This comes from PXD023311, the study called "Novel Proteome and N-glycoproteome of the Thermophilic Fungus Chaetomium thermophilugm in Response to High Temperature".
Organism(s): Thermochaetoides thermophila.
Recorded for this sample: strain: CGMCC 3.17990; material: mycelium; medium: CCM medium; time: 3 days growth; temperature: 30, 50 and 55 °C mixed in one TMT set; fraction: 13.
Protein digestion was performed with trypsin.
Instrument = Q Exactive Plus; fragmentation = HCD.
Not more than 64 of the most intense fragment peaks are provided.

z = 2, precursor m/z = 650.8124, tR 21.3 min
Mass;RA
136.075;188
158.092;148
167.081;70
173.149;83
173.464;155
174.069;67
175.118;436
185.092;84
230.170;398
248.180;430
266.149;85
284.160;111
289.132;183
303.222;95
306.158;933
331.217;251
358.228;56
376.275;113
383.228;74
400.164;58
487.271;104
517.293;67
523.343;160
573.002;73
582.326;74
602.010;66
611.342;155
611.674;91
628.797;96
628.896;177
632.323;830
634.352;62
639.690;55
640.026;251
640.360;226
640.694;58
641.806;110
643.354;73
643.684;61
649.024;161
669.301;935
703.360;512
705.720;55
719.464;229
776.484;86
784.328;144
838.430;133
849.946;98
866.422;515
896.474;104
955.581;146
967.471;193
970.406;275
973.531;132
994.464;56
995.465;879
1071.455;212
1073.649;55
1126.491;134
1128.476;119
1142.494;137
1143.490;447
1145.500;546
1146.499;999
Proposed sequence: (tmt)-TWDAYEMR, 99%
Precursor mass error: -1.4 ppm
Matched intensity: 51%
Bond coverage: 7 of 7
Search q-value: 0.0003
Taxon: Chaetomium thermophilum
Order taken from the database: none
Peak assignments: y5 669.301; y2 306.158; b6 995.465; b3 632.323; b5 866.422; b4 703.360; y1 175.118; whole tag 230.170; y7 970.406; b1 331.217; a6 967.471; immonium Y 136.075; y2-17 289.132; y1-17 158.092; y6 784.328; a5 838.430; parent-18^2 641.806; a1 303.222; b2 517.293